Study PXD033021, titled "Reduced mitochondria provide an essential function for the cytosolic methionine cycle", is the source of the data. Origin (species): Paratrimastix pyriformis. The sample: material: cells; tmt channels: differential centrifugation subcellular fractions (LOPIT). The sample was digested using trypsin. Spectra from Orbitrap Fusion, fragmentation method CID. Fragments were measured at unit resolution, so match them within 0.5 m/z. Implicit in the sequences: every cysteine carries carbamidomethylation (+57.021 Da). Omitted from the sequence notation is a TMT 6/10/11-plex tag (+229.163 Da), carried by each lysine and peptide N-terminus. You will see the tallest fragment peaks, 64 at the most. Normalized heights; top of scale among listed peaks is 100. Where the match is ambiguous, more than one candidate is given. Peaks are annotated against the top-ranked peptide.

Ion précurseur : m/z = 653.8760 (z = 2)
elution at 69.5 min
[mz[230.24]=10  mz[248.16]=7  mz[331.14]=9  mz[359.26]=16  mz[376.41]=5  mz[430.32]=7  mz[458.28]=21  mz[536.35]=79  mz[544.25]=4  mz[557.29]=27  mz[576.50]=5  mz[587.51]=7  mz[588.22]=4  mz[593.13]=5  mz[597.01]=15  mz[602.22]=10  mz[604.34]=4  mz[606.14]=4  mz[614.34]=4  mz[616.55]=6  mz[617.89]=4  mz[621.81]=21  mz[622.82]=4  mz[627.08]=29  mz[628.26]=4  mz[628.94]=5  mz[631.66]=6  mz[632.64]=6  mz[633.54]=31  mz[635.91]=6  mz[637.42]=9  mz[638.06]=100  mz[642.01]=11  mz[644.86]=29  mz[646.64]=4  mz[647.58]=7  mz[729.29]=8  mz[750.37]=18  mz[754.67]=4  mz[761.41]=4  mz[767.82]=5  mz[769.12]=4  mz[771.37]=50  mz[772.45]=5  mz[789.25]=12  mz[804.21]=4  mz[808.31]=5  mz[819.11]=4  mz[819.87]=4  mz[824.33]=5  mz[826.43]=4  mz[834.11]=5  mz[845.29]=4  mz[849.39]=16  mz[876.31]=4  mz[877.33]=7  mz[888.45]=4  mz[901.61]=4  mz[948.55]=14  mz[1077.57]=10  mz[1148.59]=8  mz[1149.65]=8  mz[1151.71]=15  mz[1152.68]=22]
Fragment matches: 536.35: y2; 771.37: b5; 644.86: prec-H2O 2+; 557.29: b3; 458.28: b2; 750.37: y4; 849.39: y5; 359.26: b1; 948.55: y6; 331.14: a1; 430.32: a2; 376.41: y1; 772.45: b5 13C
Assignment: EVVVDCK, 95%
Monoisotopic mass: 1305.7368 Da | Mass error: +0.5 ppm | Intensity explained: 38% | Bonds covered: 5 of 6 | Protein: 60S ribosomal protein L13a (PAPYR_5686, A0ABQ8UI61) | Neutral mass: 1305.737 Da